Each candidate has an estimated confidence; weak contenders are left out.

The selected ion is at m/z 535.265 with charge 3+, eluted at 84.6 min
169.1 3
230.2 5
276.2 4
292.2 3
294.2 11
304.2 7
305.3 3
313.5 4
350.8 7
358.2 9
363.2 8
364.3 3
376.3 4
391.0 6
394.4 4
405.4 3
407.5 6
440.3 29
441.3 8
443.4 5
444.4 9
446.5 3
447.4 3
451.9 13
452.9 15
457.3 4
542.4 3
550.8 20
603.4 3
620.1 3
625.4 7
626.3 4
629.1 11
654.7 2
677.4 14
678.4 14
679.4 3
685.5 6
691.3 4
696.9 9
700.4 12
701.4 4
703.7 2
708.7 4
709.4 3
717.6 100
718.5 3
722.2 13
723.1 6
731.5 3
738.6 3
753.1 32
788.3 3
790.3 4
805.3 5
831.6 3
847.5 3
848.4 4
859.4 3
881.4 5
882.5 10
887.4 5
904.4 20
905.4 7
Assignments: y2 = 294.2 | b8++ = 452.9 | b10++ = 550.8 | y5 = 603.4 | y6 = 700.4 | y6 isotope = 701.4 | y12++ = 717.6 | y13++ = 753.1 | b7 = 790.3 | b8 = 904.4 | b8 isotope = 905.4
Candidates, best first: {"VAGM[Oxidation]HFMNPVPLM[Oxidation]K": "low", "VAGMHFM[Oxidation]NPVPLM[Oxidation]K": "low"}

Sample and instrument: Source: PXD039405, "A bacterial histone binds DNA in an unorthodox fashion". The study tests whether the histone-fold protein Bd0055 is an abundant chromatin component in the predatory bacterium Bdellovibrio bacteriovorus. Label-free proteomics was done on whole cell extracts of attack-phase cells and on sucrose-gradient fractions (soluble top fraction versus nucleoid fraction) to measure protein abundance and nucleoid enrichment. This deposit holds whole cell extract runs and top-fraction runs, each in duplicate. Experimental condition: organism: Bdellovibrio bacteriovorus; material: cells; extract: sucrose gradient top fraction (soluble cytosolic proteins); method: LTQ Orbitrap Velos, CID, 120 min stepped gradient. Digestion: trypsin. Fragmentation type: CID. Fragments were measured at unit resolution, so match them within 0.5 m/z.